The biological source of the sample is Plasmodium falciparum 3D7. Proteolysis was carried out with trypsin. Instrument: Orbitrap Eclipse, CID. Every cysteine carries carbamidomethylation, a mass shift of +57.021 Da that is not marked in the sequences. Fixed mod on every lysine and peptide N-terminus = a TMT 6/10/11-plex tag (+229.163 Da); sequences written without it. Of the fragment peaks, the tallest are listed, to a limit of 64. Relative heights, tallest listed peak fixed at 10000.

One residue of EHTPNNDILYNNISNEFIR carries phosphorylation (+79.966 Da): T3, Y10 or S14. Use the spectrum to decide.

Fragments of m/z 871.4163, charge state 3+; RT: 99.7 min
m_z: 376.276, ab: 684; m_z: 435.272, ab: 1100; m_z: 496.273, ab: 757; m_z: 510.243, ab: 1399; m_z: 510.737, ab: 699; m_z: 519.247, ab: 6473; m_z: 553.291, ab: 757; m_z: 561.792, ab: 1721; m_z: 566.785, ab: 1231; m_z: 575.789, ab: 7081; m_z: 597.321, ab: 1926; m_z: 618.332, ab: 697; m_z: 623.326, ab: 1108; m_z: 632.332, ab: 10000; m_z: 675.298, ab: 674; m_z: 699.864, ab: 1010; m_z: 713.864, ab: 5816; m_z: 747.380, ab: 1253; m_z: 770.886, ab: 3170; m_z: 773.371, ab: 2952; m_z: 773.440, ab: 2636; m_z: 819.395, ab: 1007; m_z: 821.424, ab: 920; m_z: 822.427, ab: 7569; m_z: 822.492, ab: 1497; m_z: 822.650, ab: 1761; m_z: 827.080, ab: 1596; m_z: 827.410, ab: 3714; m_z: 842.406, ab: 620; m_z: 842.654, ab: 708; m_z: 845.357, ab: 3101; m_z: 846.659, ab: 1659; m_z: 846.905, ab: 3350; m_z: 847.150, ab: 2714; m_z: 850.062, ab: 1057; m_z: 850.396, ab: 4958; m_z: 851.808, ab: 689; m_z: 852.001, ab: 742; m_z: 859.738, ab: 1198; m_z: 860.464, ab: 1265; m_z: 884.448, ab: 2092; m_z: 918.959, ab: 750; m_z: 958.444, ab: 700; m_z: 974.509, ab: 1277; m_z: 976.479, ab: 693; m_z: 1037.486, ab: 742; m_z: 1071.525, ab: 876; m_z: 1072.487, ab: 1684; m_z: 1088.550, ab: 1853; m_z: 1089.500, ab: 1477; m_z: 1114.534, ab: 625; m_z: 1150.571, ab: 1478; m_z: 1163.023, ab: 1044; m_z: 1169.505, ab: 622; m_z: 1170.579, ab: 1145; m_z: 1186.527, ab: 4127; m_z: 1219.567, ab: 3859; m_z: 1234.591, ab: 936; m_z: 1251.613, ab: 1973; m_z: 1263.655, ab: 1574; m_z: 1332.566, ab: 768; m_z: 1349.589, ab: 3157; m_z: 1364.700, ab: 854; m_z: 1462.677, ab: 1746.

Position of the modification: S14. Written out: EHTPNNDILYNNIS[+79.9663]NEFIR. A fit to b10^2 at 713.864, b11^2 at 770.886 and y9 at 1186.527 is obtained with S14 and not with Y10. Compatible with b7^2 at 519.247, b8^2 at 575.789 and b9^2 at 632.332: S14. Not compatible: T3.

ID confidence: almost certain, 98%
Ions assigned: b9^2 632.33, b8^2 575.79, b7^2 519.25, b10^2 713.86, y9 1186.53, b18^2 1219.57, b11^2 770.89, y10 1349.59, y6 845.36, b13^2 884.45, y10-H3PO4 1251.61, b3 597.32, y9-H3PO4 1088.55, y11 1462.68, y8 1072.49, b9 1263.66, b8 1150.57, b16^2 1089.50, b7-H2O^2 510.24, y8-H3PO4 974.51, y7-H3PO4 860.46, y6-H3PO4 747.38, b8-H2O^2 566.79, b18-H3PO4^2 1170.58, b9-H2O^2 623.33, y3 435.27, b17^2 1163.02, b12-NH3^2 819.40, y11-H3PO4 1364.70, y10-NH3 1332.57, b2 496.27, b14-H3PO4^2 918.96, b7 1037.49, y7 958.44, b7-NH3^2 510.74, y10^2 675.30, y9-NH3 1169.51